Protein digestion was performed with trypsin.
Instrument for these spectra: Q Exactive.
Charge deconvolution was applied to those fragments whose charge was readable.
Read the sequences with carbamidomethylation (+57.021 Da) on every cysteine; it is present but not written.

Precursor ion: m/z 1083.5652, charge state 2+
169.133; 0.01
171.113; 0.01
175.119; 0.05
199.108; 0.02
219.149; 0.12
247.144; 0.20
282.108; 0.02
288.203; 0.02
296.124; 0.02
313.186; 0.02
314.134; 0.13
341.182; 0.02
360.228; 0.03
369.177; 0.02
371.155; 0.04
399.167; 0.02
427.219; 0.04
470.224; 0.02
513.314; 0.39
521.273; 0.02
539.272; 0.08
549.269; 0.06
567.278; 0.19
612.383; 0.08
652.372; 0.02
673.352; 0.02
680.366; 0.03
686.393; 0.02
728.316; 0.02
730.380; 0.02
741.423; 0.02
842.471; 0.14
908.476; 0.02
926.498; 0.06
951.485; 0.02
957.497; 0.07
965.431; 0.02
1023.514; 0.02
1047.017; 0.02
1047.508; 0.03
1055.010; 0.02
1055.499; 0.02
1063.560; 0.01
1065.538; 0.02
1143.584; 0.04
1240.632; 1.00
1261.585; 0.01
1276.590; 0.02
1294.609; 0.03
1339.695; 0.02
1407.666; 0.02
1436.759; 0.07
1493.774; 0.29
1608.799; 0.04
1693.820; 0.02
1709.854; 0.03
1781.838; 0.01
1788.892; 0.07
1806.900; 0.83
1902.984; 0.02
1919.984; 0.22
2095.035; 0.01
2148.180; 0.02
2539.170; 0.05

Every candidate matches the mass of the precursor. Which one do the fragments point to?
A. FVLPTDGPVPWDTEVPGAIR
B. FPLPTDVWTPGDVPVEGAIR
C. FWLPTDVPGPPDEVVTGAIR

A - FVLPTDGPVPWDTEVPGAIR. Series b and y, matched ions: 21 for A, 3 for B and 2 for C.

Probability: 99%
Annotated peaks:
  171.11 PT-CO internal
  175.12 y1
  199.11 PT internal
  219.15 a2
  247.14 b2
  288.20 y2
  296.12 PTD-H2O internal
  314.13 PTD internal
  360.23 b3
  369.18 DGPV internal
  371.16 PTDG internal
  399.17 PWD internal
  427.22 LPTD internal
  513.31 y5
  567.28 PTDGPV internal
  612.38 y6
  673.35 b6
  730.38 b7
  741.42 y7
  842.47 y8
  926.50 b9
  951.49 y18-H2O++
  957.50 y9
  1143.58 y10
  1240.63 y11
  1339.70 y12
  1436.76 y13
  1493.77 y14
  1608.80 y15
  1709.85 y16
  1788.89 y17-H2O
  1806.90 y17
  1919.98 y18